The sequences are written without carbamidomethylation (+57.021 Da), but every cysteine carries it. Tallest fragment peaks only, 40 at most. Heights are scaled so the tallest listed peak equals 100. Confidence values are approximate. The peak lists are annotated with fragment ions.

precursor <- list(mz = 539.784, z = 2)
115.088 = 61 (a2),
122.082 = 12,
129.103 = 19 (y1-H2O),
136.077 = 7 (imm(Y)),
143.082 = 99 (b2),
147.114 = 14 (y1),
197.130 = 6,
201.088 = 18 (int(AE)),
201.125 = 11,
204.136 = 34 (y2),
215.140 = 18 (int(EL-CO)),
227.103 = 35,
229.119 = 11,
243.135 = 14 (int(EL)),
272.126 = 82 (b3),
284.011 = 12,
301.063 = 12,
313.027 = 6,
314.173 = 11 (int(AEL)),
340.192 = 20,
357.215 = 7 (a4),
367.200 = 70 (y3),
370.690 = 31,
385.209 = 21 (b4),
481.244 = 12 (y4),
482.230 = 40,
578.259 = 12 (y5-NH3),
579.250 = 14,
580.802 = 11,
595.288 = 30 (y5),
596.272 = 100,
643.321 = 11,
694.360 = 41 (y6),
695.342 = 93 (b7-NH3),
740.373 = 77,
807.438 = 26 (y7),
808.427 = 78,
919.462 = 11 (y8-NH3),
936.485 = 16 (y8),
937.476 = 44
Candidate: AAELVNNYGK, probability 0.99
Intensity explained: 57%
Backbone bonds with an ion: 8 of 9
Source protein: 43 kDa receptor-associated protein of the synapse (RAPSN, Q13702)
Residues: 189-198
Measured neutral mass: 1077.553 Da
Stretches of unproven order: none

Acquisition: The biological source of the sample is Homo sapiens. Proteins were proteolysed with trypsin. Precursor fragmentation: HCD.